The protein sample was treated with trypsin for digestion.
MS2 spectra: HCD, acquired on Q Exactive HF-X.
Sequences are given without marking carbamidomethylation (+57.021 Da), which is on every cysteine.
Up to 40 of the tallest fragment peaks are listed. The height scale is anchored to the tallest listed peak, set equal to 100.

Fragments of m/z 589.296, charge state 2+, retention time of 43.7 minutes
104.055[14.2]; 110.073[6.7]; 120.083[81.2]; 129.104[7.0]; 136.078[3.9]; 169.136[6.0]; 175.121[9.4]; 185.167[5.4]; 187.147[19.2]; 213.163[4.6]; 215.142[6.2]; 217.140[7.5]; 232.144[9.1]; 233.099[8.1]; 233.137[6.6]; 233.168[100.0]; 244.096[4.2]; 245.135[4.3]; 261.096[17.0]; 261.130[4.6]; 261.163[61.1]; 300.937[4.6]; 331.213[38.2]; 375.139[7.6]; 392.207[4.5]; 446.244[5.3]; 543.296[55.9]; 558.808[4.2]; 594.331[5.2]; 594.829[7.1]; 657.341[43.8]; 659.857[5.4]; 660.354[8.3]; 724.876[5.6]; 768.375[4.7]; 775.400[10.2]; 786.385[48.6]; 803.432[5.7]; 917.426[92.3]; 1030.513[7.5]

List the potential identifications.
1. FLMENPDVGR, probability 0.99

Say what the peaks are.
104.055 imm. M; 120.083 imm. F; 175.121 y1; 217.140 int. LM-CO; 232.144 y2; 233.099 int. ME-CO; 233.168 a2; 244.096 int. EN; 245.135 int. LM; 261.096 int. ME; 261.163 b2; 331.213 y3; 375.139 int. MEN; 392.207 b3; 446.244 y4; 543.296 y5; 657.341 y6; 768.375 y7-H2O; 786.385 y7; 917.426 y8; 1030.513 y9

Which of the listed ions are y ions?
y1, y2, y3, y4, y5, y6, y7, y8 and y9.